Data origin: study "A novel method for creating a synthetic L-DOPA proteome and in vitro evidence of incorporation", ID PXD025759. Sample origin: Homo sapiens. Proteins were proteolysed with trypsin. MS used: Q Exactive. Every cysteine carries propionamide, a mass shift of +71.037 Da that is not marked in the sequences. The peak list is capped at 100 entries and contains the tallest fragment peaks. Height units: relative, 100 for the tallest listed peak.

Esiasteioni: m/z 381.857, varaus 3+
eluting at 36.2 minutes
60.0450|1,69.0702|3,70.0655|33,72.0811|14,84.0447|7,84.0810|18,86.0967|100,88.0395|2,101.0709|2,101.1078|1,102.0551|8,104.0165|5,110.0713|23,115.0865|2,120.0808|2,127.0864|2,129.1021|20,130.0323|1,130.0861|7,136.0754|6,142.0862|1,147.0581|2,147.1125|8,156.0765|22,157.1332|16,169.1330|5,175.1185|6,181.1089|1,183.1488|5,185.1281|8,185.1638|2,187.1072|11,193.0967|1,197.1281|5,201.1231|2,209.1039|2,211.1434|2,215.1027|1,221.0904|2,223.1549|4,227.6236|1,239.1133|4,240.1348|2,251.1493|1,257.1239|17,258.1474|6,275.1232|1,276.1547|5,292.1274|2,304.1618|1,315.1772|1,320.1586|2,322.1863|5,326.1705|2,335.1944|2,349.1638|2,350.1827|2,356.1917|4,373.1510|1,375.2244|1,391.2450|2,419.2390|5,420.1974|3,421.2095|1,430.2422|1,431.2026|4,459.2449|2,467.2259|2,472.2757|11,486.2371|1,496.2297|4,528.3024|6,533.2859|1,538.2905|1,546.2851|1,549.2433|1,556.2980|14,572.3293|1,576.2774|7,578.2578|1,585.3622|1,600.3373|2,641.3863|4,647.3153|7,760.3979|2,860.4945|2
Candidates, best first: {"SSHAVELACR": "strong, 90%"}
Mods: only the fixed ones; Monoisotopic mass: 1142.5502 Da; Bond coverage: 4 of 9; Observed mass: 1142.549 Da
Identified fragments: 60.0450 a1; 72.0811 imm(V); 84.0447 imm(E-H2O); 86.0967 imm(L/I); 102.0551 imm(E); 110.0713 imm(H); 175.1185 y1; 349.1638 y2; 420.1974 y3; 533.2859 y4